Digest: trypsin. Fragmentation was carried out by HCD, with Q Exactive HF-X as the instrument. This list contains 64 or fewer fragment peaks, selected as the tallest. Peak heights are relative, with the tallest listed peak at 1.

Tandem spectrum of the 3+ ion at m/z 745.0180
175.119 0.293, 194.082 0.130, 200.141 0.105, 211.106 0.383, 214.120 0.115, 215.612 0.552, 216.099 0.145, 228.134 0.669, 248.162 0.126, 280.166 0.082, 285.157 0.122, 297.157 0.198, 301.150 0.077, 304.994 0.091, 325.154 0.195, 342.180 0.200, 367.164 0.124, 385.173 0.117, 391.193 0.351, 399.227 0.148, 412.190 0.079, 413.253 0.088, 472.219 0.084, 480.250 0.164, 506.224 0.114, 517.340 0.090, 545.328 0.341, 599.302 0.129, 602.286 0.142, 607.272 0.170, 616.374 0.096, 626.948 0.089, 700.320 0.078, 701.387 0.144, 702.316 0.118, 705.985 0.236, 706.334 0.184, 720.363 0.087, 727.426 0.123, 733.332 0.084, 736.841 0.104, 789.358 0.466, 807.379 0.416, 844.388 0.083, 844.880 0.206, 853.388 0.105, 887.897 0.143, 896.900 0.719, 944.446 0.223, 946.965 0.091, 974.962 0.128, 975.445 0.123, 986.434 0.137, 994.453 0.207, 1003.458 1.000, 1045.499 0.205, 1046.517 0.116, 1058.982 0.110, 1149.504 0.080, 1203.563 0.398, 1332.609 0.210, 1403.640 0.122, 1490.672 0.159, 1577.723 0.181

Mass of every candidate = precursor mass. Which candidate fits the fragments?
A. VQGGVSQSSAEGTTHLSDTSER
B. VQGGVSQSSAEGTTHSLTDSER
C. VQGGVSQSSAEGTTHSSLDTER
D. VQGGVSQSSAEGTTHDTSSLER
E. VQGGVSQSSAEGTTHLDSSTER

Option: B; peptide: VQGGVSQSSAEGTTHSLTDSER.

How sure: very high, 99%
Annotated peaks: y20^2+ (1003.458) | y17^2+ (896.900) | b2 (228.134) | y15^2+ (789.358) | y7 (807.379) | y11 (1203.563) | b2-NH3 (211.106) | y3 (391.193) | y1 (175.119) | y8 (944.446) | y12 (1332.609) | y20-H2O^2+ (994.453) | y16-NH3^2+ (844.880) | y9 (1045.499) | b4 (342.180) | b4-NH3 (325.154) | y15 (1577.723) | y5 (607.272) | y14 (1490.672) | int. SQ (216.099) | y17-H2O^2+ (887.897) | y11^2+ (602.286) | y19^2+ (974.962) | y13 (1403.640) | b3 (285.157) | y13^2+ (702.316) | int. GGV (214.120) | y4 (506.224) | y21-NH3^2+ (1058.982) | a2 (200.141) | y16^2+ (853.388) | y14-H2O^2+ (736.841) | y6 (720.363) | y16-H2O^2+ (844.388) | int. GGVS (301.150)